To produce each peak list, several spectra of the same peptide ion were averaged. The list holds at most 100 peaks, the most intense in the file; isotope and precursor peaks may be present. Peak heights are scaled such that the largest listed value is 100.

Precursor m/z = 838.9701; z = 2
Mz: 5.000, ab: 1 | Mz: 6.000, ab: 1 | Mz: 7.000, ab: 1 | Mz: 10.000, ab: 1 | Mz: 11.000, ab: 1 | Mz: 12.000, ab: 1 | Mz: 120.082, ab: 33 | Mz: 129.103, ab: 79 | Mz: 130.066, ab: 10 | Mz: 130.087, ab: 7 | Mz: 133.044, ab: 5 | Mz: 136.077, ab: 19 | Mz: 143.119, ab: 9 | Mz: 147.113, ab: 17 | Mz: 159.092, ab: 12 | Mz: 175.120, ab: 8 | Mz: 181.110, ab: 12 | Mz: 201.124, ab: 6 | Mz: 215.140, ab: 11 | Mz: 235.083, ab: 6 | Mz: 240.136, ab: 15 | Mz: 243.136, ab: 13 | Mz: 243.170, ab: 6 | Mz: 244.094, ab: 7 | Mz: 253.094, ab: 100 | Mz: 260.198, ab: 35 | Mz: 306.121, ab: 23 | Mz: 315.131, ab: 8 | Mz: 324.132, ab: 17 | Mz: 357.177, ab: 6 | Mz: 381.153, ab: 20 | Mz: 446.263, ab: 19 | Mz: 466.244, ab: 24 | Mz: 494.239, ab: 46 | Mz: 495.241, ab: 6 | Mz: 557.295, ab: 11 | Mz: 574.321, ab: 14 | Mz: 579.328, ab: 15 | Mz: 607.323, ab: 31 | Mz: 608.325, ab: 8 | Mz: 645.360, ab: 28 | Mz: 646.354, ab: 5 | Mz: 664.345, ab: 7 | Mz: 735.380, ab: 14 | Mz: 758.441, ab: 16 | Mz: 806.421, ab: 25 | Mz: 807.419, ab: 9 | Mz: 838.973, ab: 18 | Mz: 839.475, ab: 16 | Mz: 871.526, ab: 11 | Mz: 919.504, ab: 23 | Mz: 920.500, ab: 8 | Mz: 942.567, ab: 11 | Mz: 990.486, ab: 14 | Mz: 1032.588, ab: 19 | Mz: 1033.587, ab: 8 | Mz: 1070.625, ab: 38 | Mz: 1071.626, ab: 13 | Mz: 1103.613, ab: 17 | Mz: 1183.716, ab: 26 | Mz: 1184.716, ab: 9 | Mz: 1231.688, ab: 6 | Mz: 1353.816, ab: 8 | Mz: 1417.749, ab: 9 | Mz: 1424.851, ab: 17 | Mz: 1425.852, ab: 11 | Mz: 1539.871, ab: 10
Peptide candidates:
1. HDAGLLGAALLAQGEKL, 99%
Modified residues: none; Elemental formula: C74H125N21O23; Species: Escherichia coli; Order not shown by the fragments: G14-E15, K16-L17
Peak assignments:
235.083,b(2)-H2O
243.170,y(2)-NH3
244.094,internal DAG
253.094,b(2)
260.198,y(2)
306.121,b(3)-H2O
315.131,internal QGE
324.132,b(3)
357.177,internal DAGL
381.153,b(4)
446.263,y(4)
466.244,a(5)
494.239,b(5)
495.241,b(5) M+1
557.295,y(5)-NH3
574.321,y(5)
579.328,a(6)
607.323,b(6)
608.325,b(6) M+1
645.360,y(6)
646.354,y(6) M+1
664.345,b(7)
735.380,b(8)
758.441,y(7)
806.421,b(9)
807.419,b(9) M+1
838.973,parent++
839.475,parent++ M+1
871.526,y(8)
919.504,b(10)
920.500,b(10) M+1
942.567,y(9)
1032.588,b(11)
1033.587,b(11) M+1
1070.625,y(11)
1071.626,y(11) M+1
1183.716,y(12)
1184.716,y(12) M+1
1231.688,b(13)
1353.816,y(14)
1417.749,b(15)
1424.851,y(15)
1425.852,y(15) M+1
1539.871,y(16)

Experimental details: Sample organism: Escherichia coli. Ion dissociation was performed by HCD.